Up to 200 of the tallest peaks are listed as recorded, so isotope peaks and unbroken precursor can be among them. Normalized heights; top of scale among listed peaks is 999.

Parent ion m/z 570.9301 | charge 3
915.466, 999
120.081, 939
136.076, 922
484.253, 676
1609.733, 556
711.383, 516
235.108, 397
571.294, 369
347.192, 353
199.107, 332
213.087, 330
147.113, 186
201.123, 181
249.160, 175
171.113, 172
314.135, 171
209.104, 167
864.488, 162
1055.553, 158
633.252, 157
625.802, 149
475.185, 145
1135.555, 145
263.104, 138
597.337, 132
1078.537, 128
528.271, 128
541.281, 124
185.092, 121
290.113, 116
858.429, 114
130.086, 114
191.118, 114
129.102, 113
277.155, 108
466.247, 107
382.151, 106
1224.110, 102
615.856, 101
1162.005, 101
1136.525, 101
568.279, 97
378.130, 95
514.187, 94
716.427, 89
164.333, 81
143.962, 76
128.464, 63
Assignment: TPDFDGYGFNLHAEK
Estimated confidence: confident
Runners-up: none found
Modifications: none | Chemical formula: C78H107N19O25 | Monoisotopic mass: 1709.7686 Da | Mass error: -0.0 ppm | Cleavages seen: 12 of 14
Explained peaks: 120.081 is F immonium, 129.102 is y1-18, 130.086 is y1-17, 136.076 is Y immonium, 147.113 is y1, 171.113 is a2, 185.092 is internal-PD-28, 199.107 is b2, 209.104 is internal-HA, 213.087 is internal-PD, 235.108 is internal-DF-28, 263.104 is internal-DF, 314.135 is b3, 347.192 is y3, 378.130 is internal-DFD, 466.247 is y4-18, 475.185 is internal-PDFD, 484.253 is y4, 568.279 is y10^2+, 597.337 is y5, 625.802 is y11^2+, 633.252 is b6, 711.383 is y6, 915.466 is y8, 1078.537 is y9, 1135.555 is y10, 1609.733 is y14

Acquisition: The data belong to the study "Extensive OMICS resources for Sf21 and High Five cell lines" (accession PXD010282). The study covers Spodoptera frugiperda and Trichoplusia ni. The protein sample was treated with trypsin for digestion. Note that fragments of known charge are reported as if singly charged.